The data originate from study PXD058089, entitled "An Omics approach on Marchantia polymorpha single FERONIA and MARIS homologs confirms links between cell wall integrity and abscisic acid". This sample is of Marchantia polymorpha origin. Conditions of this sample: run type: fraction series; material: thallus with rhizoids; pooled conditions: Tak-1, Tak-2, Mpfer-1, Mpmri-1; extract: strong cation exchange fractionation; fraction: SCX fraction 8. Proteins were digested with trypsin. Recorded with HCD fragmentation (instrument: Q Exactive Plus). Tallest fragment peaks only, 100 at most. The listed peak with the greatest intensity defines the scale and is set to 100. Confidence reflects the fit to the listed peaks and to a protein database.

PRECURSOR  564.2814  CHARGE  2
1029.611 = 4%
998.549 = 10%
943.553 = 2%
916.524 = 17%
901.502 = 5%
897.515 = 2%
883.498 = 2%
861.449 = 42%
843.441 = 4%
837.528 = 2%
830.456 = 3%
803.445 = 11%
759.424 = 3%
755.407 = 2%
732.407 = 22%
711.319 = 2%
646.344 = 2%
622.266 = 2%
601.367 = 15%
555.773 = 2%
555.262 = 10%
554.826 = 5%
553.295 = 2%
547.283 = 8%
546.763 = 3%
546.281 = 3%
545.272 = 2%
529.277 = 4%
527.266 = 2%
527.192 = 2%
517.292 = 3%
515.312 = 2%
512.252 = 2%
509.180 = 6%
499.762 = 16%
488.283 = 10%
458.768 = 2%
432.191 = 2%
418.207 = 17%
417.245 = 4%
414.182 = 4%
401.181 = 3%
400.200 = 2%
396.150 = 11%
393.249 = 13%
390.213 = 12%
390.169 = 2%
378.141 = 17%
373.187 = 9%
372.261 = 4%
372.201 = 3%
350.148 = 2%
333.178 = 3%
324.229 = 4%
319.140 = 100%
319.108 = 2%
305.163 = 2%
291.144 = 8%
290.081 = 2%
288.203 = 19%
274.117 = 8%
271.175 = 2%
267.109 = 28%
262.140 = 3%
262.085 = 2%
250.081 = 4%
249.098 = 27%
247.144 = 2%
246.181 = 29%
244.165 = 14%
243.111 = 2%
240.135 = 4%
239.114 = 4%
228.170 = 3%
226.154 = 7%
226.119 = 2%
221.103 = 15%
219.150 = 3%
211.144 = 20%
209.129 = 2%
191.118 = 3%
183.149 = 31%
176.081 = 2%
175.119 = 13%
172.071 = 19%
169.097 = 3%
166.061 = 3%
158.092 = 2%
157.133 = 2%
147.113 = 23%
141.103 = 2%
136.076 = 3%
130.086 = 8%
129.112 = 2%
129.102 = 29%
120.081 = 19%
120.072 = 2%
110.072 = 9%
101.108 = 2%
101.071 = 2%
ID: EHEMLAEIR
How sure: 99%
Monoisotopic mass: 1126.5441 Da
Precursor mass error: +3.7 ppm
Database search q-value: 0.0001
Precursor neutral mass: 1126.548 Da
Fragment matches: y1 at 175.119; y2 at 288.203; y3 at 417.245; y4 at 488.283; y5 at 601.367; y6 at 732.407; y7 at 861.449; y8(2+) at 499.762; b2 at 267.109; b3 at 396.150; b4 at 527.192; b6 at 711.319; y1-NH3 at 158.092; y2-NH3 at 271.175; y7-H2O at 843.441; b2-H2O at 249.098; b3-H2O at 378.141; b4-H2O at 509.180; b5-H2O at 622.266; a2 at 239.114; H immonium at 110.072